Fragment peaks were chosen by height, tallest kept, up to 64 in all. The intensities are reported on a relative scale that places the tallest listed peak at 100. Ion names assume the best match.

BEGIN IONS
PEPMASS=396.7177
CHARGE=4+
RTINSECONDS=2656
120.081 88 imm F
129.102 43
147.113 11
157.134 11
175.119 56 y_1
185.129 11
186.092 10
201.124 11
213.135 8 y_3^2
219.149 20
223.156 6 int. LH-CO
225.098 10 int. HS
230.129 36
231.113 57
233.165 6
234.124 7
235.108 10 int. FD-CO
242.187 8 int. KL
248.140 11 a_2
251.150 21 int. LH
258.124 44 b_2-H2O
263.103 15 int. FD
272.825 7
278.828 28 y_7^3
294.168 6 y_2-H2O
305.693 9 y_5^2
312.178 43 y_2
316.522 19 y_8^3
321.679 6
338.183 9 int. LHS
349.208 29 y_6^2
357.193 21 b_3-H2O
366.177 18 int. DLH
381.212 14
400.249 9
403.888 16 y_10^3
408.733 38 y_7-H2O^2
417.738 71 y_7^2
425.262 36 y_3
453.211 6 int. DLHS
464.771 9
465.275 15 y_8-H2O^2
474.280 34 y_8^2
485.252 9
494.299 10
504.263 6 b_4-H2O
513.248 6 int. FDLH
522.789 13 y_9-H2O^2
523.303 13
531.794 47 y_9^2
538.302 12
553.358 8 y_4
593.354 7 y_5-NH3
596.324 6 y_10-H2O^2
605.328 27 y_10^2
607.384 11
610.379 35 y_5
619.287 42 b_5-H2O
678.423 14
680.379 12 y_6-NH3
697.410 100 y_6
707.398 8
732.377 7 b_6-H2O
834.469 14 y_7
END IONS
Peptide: QFVFDLHSGKLHR - confident
Calculated monoisotopic mass: 1582.8368 Da
Matched intensity: 74%
Protein: Endoplasmic reticulum resident protein 44 (ERP44, Q9BS26)

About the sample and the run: Biological source: Homo sapiens. Proteins were cut into peptides with trypsin. Fragmentation was done with HCD.